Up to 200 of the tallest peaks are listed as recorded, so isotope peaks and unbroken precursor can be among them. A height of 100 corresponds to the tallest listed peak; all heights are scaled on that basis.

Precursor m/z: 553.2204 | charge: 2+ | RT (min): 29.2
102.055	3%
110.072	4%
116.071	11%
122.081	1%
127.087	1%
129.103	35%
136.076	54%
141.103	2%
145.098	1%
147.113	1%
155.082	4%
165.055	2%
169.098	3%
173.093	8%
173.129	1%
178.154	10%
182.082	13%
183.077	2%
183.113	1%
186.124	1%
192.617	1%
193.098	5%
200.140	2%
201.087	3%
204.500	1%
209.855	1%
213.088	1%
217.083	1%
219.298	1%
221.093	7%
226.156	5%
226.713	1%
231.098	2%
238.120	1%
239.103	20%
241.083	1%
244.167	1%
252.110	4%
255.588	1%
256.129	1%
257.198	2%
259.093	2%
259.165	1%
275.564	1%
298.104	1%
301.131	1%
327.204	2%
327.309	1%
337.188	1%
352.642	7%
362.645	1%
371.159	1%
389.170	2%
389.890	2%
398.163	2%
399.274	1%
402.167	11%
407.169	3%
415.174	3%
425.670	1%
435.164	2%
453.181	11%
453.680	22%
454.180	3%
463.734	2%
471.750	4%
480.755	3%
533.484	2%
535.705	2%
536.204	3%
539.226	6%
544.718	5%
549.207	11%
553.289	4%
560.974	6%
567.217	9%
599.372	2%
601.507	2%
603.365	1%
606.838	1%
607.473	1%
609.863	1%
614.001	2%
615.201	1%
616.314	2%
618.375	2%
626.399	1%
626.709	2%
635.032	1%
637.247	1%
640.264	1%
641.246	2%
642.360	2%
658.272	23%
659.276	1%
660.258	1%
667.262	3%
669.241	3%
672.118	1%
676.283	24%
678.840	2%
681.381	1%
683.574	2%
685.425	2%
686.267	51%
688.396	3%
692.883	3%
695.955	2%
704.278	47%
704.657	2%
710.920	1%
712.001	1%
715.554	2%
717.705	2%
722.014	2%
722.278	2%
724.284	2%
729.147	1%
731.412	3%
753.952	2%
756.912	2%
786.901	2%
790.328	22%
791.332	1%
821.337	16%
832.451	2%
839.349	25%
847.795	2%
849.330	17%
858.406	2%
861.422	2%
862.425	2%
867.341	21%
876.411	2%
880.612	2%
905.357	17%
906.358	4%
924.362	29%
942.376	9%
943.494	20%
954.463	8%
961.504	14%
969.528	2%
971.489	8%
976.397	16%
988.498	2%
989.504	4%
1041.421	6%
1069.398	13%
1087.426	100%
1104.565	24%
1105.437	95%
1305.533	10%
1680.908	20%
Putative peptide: EADHNHYGY, 0.98
Modifications: none
Precursor error: +0.1 ppm
Intensity explained: 51%
Cleavages seen: 7 of 8
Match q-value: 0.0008
Protein's organism: Homo sapiens
Assignments:
102.055 → a1
110.072 → imm H
136.076 → imm Y
173.093 → a2
182.082 → y1
183.077 → b2-H2O
201.087 → b2
221.093 → y2-H2O
239.103 → y2
298.104 → b3-H2O
352.642 → b6(2+)
389.170 → HNH internal
402.167 → y3
415.174 → NHY internal
435.164 → b4-H2O
453.680 → b8-H2O(2+)
454.180 → b8-H2O(2+) isotope
539.226 → y4
549.207 → b5-H2O
567.217 → b5
676.283 → a6
686.267 → b6-H2O
704.278 → b6
790.328 → y6
791.332 → y6 isotope
839.349 → a7
849.330 → b7-H2O
867.341 → b7
905.357 → y7
906.358 → y7 isotope
924.362 → b8
976.397 → y8
1105.437 → precursor

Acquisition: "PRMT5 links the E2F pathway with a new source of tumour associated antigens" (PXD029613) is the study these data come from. Taxon: Homo sapiens. Recorded for this sample: strain: HCT116; material: colon cancer cells. No protease was added before measurement. The instrument used was Orbitrap Fusion Lumos.